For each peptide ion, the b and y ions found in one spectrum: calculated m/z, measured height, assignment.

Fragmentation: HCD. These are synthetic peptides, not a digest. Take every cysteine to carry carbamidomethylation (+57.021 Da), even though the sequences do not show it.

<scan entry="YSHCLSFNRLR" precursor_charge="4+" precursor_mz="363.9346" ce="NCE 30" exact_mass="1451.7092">
<moz>175.1190 288.2030 353.2114 388.1616 396.7274 401.5452 430.5559 453.2694 533.2847 601.8142</moz>
<RelativeIntensity>32.6 7.3 10.3 2.7 33.5 35.5 23.3 24.8 100.0 5.8</RelativeIntensity>
<assignment>"y1" "y2" "y5^2+" "b3" "y6^2+" "y9^3+" "y10^3+" "y7^2+" "y8^2+" "y9^2+"</assignment>
</scan>

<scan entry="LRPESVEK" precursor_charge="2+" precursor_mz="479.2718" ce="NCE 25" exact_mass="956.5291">
<moz>147.1128 270.1924 276.1554 341.6978 344.6792 375.2238 406.2191 422.7298 462.2558 496.2878 583.3198 682.3882 688.3512 811.4308</moz>
<RelativeIntensity>60.9 19.7 28.7 2.4 1.3 2.0 7.1 2.1 15.9 17.0 16.7 59.3 32.4 100.0</RelativeIntensity>
<assignment>"y1" "b2" "y2" "b6^2+" "y6^2+" "y3" "b7^2+" "y7^2+" "y4" "b4" "b5" "b6" "y6" "b7"</assignment>
</scan>

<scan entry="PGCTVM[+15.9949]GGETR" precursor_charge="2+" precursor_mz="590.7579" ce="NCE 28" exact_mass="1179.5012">
<moz>155.0815 276.1666 315.1122 513.7208 519.2521 666.2875 765.3560 866.4036 905.3492 1083.4558</moz>
<RelativeIntensity>40.6 77.7 65.4 51.7 100.0 89.4 50.3 86.1 49.7 41.8</RelativeIntensity>
<assignment>"b2" "y2" "b3" "y9^2+" "y5" "y6" "y7" "y8" "b9" "y10"</assignment>
</scan>